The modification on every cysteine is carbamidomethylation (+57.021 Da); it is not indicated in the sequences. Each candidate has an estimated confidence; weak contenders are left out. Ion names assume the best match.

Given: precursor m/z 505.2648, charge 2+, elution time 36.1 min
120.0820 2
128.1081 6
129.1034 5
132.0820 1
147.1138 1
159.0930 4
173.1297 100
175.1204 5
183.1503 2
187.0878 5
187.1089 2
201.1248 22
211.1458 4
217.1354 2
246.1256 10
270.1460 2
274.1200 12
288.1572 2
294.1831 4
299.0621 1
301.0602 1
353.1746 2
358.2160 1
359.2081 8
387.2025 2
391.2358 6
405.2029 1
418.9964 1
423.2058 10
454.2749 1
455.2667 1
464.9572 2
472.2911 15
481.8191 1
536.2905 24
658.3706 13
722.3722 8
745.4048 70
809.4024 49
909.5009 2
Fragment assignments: 175.1204 (y1), 423.2058 (y3), 536.2905 (y4), 722.3722 (y5), 809.4024 (y6), 405.2029 (y6 2+), 201.1248 (b2), 288.1572 (b3), 359.2081 (y3-CH4SO), 472.2911 (y4-CH4SO), 658.3706 (y5-CH4SO), 353.1746 (y5-NH3 2+), 745.4048 (y6-CH4SO), 270.1460 (b3-H2O), 173.1297 (a2), 187.1089 (internal VS), 246.1256 (internal SW-CO), 274.1200 (internal SW), 387.2025 (internal SWL), 159.0930 (imm W)
Candidates:
1) TVSWLTM[Oxidation]R (confidence 99%)
Modifications: oxidation on M7
Molecular formula: C44H72N12O13S
Error: +8.7 ppm
Protein: Monocarboxylate transporter 14 (SLC16A14, Q7RTX9)
Residues: 285-292
Species: Homo sapiens
Residues whose order the peaks leave open: T1-V2, T6-M7

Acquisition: The sample was taken from Homo sapiens. The sample was digested using trypsin. Fragmentation used: HCD.